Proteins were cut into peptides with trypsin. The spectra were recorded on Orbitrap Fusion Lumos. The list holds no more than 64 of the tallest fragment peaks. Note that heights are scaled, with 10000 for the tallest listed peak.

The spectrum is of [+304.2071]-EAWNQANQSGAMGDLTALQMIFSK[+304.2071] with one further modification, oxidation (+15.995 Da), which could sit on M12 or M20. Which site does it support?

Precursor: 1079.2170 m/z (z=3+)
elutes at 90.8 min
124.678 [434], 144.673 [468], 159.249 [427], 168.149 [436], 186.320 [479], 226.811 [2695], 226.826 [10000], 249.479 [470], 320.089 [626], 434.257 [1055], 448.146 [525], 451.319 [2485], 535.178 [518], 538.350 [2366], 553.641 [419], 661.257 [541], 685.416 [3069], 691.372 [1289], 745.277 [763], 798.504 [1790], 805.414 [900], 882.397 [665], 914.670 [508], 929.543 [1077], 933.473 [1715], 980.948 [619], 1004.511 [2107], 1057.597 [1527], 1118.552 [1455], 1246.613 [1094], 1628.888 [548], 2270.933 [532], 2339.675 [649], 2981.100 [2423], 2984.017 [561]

Modification at M12 explains y5 at 929.543 and y6 at 1057.597; modification at M20 does not. The peptide is [+304.2071]-EAWNQANQSGAM[+15.9949]GDLTALQMIFSK[+304.2071], with the modification on M12.

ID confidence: 99%
Fragment annotation: 320.09 int M[+15.9949]GD | 434.26 b1 | 451.32 y1 | 538.35 y2 | 685.42 y3 | 691.37 b3 | 798.50 y4 | 805.41 b4 | 929.54 y5 | 933.47 b5 | 1004.51 b6 | 1057.60 y6 | 1118.55 b7 | 1246.61 b8